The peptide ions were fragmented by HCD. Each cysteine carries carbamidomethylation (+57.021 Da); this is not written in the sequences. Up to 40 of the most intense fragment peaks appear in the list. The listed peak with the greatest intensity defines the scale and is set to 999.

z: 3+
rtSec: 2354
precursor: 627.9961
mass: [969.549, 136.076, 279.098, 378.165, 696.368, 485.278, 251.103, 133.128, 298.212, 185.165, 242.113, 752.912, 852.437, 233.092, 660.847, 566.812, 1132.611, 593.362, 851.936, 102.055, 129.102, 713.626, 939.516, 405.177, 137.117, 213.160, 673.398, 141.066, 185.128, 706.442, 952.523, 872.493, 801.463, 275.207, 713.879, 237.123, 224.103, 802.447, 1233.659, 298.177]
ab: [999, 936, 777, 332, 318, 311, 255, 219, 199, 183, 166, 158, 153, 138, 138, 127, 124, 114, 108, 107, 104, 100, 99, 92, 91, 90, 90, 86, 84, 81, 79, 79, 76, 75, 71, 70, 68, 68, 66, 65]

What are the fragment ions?
* 275.21 = y2 +KK
* 673.40 = y6
* 801.46 = y7 +Q
* 872.49 = y8 +A
* 969.55 = y9 +P
* 485.28 = y9²⁺
* 1132.61 = y10 +Y
* 566.81 = y10²⁺
* 1233.66 = y11 +T
* 660.85 = y12²⁺ +S
* 696.37 = y13²⁺ +A
* 752.91 = y14²⁺ +I
* 802.45 = y15²⁺ +V
* 279.10 = b2 +YD
* 378.17 = b3 +V
* 129.10 = y1-H2O
* 952.52 = y9-NH3
* 251.10 = a2
* 185.13 = IA internal
* 185.17 = VI-CO internal
* 213.16 = VI internal
* 136.08 = immonium Y

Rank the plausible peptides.
YDVIASTYPAQNGQVKK
Match confidence: 99%

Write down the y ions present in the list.
y2, y6, y7, y8, y9, y10, y11, y12, y13, y14 and y15.

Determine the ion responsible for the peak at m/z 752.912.
m/z 752.912: y14²⁺, the last 14 residues (IASTYPAQNGQVKK), charge 2+.